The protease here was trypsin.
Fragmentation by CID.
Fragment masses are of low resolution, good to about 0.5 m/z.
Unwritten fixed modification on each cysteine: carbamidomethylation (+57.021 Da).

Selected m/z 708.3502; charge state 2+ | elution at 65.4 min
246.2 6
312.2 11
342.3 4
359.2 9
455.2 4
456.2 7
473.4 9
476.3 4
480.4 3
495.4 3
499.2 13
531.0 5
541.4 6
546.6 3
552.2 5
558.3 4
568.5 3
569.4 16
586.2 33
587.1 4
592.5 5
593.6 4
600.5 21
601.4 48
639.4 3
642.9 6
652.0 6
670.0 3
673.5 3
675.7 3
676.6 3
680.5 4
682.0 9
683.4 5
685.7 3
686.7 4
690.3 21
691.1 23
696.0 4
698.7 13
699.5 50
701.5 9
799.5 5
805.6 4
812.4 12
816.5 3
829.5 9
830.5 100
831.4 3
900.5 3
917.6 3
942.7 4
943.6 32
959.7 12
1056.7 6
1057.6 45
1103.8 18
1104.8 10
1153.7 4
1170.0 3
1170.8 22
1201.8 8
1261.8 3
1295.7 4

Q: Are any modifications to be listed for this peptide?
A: Yep: a heavy SILAC label on K12.

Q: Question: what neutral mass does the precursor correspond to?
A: It comes to 1414.686 Da, via (m/z − 1.00728) × 2.

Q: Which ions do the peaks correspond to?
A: 246.2 b2; 342.3 b3-NH3; 359.2 b3; 455.2 b4-H2O; 456.2 b4-NH3; 473.4 b4; 499.2 y4; 558.3 a5; 568.5 b5-H2O; 569.4 b5-NH3; 586.2 b5 or y10^2; 600.5 y5; 683.4 y6-H2O; 699.5 parent-H2O^2; 701.5 y6; 799.5 b7-NH3; 812.4 y7-H2O; 816.5 b7; 830.5 y7; 831.4 y7 isotope; 900.5 b8-NH3; 917.6 b8; 943.6 y8; 1057.6 y9; 1153.7 y10-NH3; 1170.8 y10; 1261.8 b11

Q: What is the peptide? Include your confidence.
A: MNLNIETTTQDK(+8) (confident, 99%)

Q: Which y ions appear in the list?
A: y4, y5, y6, y7, y8, y9 and y10.

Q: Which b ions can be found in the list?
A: b2, b3, b4, b7, b8 and b11.

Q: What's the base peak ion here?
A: The annotation at m/z 830.5 is y7, which stands for the last 7 residues (ETTTQDK), charge 1+.